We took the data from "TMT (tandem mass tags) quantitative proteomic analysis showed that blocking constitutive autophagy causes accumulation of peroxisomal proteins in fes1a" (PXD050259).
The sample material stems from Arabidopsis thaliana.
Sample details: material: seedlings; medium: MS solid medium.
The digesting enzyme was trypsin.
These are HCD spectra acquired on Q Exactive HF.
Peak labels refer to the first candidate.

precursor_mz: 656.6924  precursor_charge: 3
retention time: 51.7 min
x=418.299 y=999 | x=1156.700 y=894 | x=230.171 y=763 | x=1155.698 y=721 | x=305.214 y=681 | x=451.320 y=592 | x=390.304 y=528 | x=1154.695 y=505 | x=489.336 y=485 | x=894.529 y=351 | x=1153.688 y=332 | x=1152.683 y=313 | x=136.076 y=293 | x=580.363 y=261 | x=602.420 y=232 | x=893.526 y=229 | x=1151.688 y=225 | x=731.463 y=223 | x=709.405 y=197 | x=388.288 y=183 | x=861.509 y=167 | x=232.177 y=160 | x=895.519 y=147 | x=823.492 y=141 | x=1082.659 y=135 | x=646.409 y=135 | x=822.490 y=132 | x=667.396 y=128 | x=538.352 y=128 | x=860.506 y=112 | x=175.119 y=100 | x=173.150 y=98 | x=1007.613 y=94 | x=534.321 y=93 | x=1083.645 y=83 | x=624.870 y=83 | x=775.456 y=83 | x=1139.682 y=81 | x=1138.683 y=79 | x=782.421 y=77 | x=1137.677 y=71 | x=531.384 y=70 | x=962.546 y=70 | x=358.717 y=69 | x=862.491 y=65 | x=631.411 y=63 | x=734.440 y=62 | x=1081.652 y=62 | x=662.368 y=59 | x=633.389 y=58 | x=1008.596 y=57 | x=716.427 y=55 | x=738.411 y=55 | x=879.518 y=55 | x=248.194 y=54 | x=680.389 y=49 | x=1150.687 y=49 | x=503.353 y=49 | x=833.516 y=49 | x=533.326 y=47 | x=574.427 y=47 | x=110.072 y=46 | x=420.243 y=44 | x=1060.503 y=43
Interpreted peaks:
m/z 136.076: immonium Y
m/z 305.214: cleaved tag
m/z 451.320: y1
m/z 534.321: b2
m/z 633.389: b3
m/z 680.389: y3
m/z 716.427: b4-H2O
m/z 734.440: b4
m/z 833.516: b5
m/z 962.546: b6
Candidate: (tmtpro)-TQVTVEYYNDK(tmtpro) (confidence 90%)
Modified residues: a TMTpro tag on the N-terminus and a TMTpro tag on K11; Formula: C76[13C]14H140N16[15N]4O28; Mass error: +2.9 ppm; Bond coverage: 7 of 10; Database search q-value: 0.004; Stretches of unproven order: T1-Q2, N9-D10